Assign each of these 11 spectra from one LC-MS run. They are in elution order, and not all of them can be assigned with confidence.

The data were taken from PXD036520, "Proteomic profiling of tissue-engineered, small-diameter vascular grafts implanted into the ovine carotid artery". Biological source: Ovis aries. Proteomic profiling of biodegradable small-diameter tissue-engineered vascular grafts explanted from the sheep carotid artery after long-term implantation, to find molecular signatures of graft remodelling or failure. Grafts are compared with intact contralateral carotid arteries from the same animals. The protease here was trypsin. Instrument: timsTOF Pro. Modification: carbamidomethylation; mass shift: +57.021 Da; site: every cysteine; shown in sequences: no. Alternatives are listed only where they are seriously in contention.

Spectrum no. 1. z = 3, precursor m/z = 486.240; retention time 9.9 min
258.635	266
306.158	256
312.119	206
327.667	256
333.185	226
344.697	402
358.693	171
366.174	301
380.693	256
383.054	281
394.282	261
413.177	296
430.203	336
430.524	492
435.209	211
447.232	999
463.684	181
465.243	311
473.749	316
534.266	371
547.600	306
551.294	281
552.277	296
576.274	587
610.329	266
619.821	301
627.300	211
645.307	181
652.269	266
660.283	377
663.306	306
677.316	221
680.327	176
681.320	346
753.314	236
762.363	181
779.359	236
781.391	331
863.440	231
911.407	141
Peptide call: EVHVSEVTENSAR
Certainty: 99%
Modifications: none
Ion assignments:
333.185,y3
366.174,b3
430.203,y4-NH3
447.232,y4
465.243,b4
534.266,b5-H2O
552.277,b5
576.274,y5
660.283,y6-NH3
663.306,b6-H2O
677.316,y6
681.320,b6
762.363,b7-H2O
863.440,b8-H2O

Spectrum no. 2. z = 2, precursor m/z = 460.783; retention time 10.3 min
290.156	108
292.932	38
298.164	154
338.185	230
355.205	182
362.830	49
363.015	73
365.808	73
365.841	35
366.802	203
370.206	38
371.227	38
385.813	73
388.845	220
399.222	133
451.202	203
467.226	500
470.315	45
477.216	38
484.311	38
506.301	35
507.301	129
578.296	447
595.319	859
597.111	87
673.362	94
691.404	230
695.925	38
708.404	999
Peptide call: VLLKEYR
Certainty: 95%
Modifications: none
Ion assignments:
298.164,y4^2
338.185,y2
371.227,internal LKE
467.226,y3
484.311,internal LLKE
578.296,y4-NH3
595.319,y4
708.404,y5

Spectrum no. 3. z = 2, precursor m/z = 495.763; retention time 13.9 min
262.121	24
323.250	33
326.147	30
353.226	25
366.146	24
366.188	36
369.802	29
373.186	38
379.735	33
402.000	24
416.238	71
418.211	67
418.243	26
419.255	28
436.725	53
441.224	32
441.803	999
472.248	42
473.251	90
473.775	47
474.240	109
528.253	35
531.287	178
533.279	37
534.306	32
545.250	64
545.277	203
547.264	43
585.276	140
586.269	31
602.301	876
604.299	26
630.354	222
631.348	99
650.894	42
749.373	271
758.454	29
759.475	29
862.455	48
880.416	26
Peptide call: GALFGANANR
Certainty: 99%
Modifications: none
Ion assignments:
474.240,y4
528.253,y5-NH3
545.277,y5
585.276,y6-NH3
602.301,y6
749.373,y7
862.455,y8

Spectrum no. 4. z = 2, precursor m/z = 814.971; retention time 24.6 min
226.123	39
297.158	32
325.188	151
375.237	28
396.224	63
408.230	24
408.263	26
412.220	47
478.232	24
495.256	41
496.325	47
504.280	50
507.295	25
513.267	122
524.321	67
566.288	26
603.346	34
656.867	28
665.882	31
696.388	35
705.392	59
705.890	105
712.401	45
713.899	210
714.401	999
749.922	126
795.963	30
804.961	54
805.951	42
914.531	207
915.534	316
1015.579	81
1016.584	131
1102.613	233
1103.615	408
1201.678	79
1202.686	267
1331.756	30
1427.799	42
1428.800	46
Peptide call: LGLSTLEGLKQNLSR
Certainty: 60%
Lower-ranked matches: another sequence or form - 40%
Ion assignments:
375.237,y3
696.388,b7-H2O
714.401,b7
749.922,y14-NH3^2
805.951,prec-H2O^2
915.534,y8
Likely interfering peptide: KAPQVSTPTLVEISR/2 at m/z 813.47, with y4 504.280, b5 524.321, y5 603.346, b7 712.401, y8 914.531, y9 1015.579, y10 1102.613, y11 1201.678

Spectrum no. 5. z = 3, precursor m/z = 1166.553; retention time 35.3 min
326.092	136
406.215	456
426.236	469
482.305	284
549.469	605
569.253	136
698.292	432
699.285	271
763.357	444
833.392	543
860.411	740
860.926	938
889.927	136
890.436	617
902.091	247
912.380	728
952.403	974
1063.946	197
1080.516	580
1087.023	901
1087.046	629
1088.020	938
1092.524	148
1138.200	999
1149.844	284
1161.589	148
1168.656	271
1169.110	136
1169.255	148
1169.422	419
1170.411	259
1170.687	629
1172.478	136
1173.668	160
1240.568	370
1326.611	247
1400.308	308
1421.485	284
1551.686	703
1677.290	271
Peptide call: SHCIAEVDKDAVPENLPPLTADFAEDKEVCK
Certainty: 90%
Modifications: only the fixed ones
Ion assignments:
406.215,y3
569.253,b5
698.292,b6
763.357,y13^2
833.392,b15^2
860.411,y15^2
889.927,b16^2
912.380,b8
1087.023,y19^2
1240.568,y10
1551.686,b14

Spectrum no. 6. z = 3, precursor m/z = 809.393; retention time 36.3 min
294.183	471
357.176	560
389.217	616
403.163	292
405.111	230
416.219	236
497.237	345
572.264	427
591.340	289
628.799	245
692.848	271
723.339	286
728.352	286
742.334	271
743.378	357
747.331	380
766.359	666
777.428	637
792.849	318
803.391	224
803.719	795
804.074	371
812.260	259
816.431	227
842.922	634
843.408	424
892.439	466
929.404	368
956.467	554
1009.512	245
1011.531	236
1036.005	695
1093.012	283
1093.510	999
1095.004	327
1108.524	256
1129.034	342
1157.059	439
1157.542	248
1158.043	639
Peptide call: IGADGTQVAMVQFTDDPRTEFK
Certainty: 90%
Modifications: none
Ion assignments:
294.183,y2
357.176,b4
389.217,y6^2
497.237,b6-H2O
777.428,y6
803.391,prec-H2O^3
803.719,prec-NH3^3
892.439,y7
956.467,y16^2
1093.012,y19^2
1108.524,y9
1157.059,y21^2

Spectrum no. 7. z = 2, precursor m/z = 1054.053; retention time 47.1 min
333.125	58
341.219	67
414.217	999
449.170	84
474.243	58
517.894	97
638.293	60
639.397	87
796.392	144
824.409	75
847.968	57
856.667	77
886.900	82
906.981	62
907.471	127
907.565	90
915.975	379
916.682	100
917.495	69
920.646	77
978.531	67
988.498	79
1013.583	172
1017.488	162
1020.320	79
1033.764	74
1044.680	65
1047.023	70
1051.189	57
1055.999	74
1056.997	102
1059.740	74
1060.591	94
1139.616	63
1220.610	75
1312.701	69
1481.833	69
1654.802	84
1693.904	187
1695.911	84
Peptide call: YLHPDGLPSDYTISILFR
Certainty: 60%
Lower-ranked matches: another sequence or form - 40%
Ion assignments:
414.217,b3
796.392,b7
906.981,y16-H2O^2
907.471,y16-NH3^2
915.975,y16^2
1654.802,b15-H2O
1693.904,y15

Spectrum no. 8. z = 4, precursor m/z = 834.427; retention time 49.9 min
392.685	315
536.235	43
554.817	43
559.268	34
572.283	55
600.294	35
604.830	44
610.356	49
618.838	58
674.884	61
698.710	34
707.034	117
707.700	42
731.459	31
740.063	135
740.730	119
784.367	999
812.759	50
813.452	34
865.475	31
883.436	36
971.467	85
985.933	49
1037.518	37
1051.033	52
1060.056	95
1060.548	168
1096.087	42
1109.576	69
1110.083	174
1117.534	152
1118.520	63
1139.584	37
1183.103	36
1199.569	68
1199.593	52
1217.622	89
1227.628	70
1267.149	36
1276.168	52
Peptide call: KVPDGLPSALEQLYLEHNNVFSVPDSYFR
Certainty: 90%
Modifications: none
Ion assignments:
392.685,y6^2
559.268,y9^2
572.283,y4
600.294,y10-NH3^2
610.356,b6
674.884,b13^2
707.034,b19^3
740.063,b20^3
784.367,y6
865.475,b9
883.436,y7
1051.033,b19-H2O^2
1060.056,b19^2
1109.576,b20^2
1110.083,b20^2+i
1117.534,y9
1183.103,b21^2
1199.569,y10-NH3
1217.622,b22-H2O^2
1267.149,b23-H2O^2
1276.168,b23^2

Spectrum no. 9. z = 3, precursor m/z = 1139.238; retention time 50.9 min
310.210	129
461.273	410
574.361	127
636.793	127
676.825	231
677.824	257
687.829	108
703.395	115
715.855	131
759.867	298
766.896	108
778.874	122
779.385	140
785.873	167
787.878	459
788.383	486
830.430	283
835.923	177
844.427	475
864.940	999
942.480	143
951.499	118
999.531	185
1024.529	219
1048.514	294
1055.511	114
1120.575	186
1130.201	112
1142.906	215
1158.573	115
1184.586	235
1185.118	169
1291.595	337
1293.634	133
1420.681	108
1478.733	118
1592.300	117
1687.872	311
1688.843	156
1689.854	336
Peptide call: TVIGDHGDEIFSVFGIPVLQDGASEEEINLSK
Certainty: 90%
Modifications: none
Ion assignments:
310.210,internal IPV
461.273,y4
574.361,y5
676.825,b13-H2O^2
703.395,y6
778.874,b15-H2O^2
787.878,b15^2
788.383,b15^2+i
844.427,b16^2
864.940,y16^2
942.480,b18^2
1048.514,y9
1120.575,b21^2
1158.573,y11-H2O
1184.586,b23^2
1291.595,y12

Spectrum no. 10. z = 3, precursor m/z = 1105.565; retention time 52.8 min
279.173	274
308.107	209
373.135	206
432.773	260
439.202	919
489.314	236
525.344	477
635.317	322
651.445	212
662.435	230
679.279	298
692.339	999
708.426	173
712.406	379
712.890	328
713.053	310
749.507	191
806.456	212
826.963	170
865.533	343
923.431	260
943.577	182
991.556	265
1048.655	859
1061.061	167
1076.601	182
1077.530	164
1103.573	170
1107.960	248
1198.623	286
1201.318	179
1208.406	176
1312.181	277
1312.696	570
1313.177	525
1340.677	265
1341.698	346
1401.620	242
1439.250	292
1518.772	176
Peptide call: AVRLPIVDIAPYDIGGPDQEFGADIGPVCFL
Certainty: 90%
Modifications: only the fixed ones
Ion assignments:
279.173,y2
308.107,internal CF
373.135,internal DQE
432.773,b8^2
439.202,y3
489.314,b9^2
635.317,y5
692.339,y6
712.406,b13^2
749.507,b7
1048.655,b10
1312.181,b25^2
1340.677,b26^2
1518.772,b29^2

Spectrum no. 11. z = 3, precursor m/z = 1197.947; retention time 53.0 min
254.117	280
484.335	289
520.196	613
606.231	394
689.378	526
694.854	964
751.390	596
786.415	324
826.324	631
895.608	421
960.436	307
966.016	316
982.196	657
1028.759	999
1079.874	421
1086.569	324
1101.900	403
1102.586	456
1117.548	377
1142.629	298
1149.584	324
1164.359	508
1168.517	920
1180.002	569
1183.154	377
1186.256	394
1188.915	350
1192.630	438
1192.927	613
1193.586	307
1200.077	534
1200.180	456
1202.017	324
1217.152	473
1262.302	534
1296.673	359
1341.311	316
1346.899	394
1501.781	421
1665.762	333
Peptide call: KLDLNSDGQLDFQEFLNLIGGLAIACHESFVK
Certainty: 60%
Lower-ranked matches: another sequence or form - 40%
Ion assignments:
694.854,y13^2
751.390,y14^2
960.436,y8-NH3
1102.586,b19^2
1117.548,y30^3
1501.781,y14